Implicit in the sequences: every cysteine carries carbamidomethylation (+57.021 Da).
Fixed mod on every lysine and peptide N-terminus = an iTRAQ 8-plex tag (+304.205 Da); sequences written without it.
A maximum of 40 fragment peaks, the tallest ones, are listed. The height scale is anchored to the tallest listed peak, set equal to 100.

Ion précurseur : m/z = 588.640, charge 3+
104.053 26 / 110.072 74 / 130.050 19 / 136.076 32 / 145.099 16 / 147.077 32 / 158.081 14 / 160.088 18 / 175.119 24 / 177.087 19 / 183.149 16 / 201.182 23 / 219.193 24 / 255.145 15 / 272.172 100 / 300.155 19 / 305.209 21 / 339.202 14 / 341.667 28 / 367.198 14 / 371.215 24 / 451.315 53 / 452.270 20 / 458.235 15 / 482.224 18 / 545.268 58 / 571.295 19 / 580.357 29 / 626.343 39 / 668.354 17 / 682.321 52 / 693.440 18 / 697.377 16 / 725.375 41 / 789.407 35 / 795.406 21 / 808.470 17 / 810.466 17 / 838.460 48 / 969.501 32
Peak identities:
y1: 175.119
y2: 272.172
y4: 458.235
y5: 545.268
y6: 682.321
y6++: 341.667
y7: 795.406
b3: 668.354
b4: 725.375
b5: 838.460
b6: 969.501
y2-NH3: 255.145
a4: 697.377
a5: 810.466
imm. M: 104.053
imm. H: 110.072
What it could be:
  FTDGLMIHSGEPR: high
PTMs: only the fixed ones
Monoisotopic mass: 1762.8979 Da
Share of listed intensity explained: 51%
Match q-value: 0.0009
Protein: 40S ribosomal protein S3 (C7M84_019115, A0A423SFL3)
Residues: 174-186
Protein's organism: Penaeus vannamei
Neutral mass: 1762.898 Da
Stretches of unproven order: F1-D3, G10-E11

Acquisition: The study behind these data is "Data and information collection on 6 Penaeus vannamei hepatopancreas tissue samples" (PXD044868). This one is from Penaeus vannamei. Recorded for this sample: material: hepatopancreas; treatment: white spot syndrome virus infection; time: 12 h post infection. Proteins were proteolysed with trypsin. Spectrometer: Q Exactive HF.